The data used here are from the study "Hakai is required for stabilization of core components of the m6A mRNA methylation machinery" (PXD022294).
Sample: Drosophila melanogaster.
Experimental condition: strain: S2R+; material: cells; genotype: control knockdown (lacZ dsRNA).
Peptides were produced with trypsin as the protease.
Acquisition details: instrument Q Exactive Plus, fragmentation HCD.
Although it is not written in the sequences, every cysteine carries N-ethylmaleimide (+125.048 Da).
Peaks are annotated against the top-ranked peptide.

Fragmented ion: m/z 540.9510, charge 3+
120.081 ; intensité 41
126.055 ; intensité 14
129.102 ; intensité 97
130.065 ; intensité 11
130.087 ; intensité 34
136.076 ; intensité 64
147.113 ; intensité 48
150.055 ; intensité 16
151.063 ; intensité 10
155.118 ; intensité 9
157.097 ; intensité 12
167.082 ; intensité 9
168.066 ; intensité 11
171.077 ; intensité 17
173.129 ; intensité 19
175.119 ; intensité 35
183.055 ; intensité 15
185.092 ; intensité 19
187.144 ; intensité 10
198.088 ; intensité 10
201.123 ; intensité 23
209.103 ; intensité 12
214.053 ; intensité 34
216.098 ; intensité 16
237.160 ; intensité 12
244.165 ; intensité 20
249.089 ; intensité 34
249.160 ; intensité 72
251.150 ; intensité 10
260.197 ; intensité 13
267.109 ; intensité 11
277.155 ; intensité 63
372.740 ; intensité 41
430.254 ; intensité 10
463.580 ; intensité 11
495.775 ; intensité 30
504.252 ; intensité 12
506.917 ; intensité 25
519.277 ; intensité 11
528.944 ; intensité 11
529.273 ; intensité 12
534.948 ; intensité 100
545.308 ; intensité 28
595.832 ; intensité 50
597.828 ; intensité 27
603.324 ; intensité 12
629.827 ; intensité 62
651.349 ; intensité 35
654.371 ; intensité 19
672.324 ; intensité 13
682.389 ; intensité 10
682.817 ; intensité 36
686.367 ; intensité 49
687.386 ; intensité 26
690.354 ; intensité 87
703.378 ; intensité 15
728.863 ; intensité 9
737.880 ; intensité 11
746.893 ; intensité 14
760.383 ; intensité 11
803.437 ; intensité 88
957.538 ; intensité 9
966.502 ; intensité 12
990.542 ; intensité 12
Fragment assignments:
147.113	y1
260.197	y2
372.740	y6^2
430.254	y7^2
990.542	y8
495.775	y8^2
545.308	y9^2
595.832	y10^2
703.378	y12^2
746.893	y13^2
216.098	b2
129.102	y1-H2O
130.087	y1-NH3
651.349	y11-NH3^2
198.088	b2-H2O
672.324	b12-H2O^2
728.863	b13-H2O^2
534.948	prec-H2O^3
Peptide: QSSQTVMDNRLTIK
How sure: 0.99
Modifications: none; Formula: C66H117N21O24S; Calculated mass: 1619.8301 Da; Precursor mass error: +0.7 ppm; Matched intensity: 33%; Neutral mass: 1619.831 Da